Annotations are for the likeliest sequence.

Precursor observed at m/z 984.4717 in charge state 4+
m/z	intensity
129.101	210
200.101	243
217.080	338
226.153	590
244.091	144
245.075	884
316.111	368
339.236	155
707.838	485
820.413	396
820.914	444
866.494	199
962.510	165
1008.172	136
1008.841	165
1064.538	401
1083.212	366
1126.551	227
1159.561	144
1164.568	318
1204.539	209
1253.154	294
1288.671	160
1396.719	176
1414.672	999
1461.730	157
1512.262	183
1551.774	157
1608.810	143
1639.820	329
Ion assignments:
  1204.539 y11
  1414.672 y13 +PL
  707.838 y13 2+
  1639.820 y15 +PK
  820.413 y15 2+
  1253.154 y23 2+
  1288.671 y24 2+ +A
  1396.719 y26 2+ +SE
  1008.172 y28 3+ +TE
  1083.212 y31 3+ +GPA
  245.075 b2 +DE
  316.111 b3 +A
  217.080 a2
  200.101 int. AQ
  226.153 int. PK
  244.091 int. NE
  339.236 int. PLK
  820.914 y15 2+ iso1
Shortlist:
1. DEAQNEGPATESEAPLKEDGLLPKPLSSGGEEEEKPR selected as M+1, probability 0.50
2. DEAQN[Deamidated]EGPATESEAPLKEDGLLPKPLSSGGEEEEKPR, probability 0.25
3. DEAQ[Deamidated]NEGPATESEAPLKEDGLLPKPLSSGGEEEEKPR, probability 0.15
Species: Homo sapiens | Neutral mass: 3933.858 Da (M+1 peak)

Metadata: This one is from Homo sapiens. Conditions of this sample: clinical group: histologically normal; time: adult; material: ovary; extract: SDS-PAGE gel protein fractionation; method: gel fractionation, LTQ Orbitrap Elite; fraction: 07. Protein cleavage by trypsin. The peptide ions were fragmented by HCD.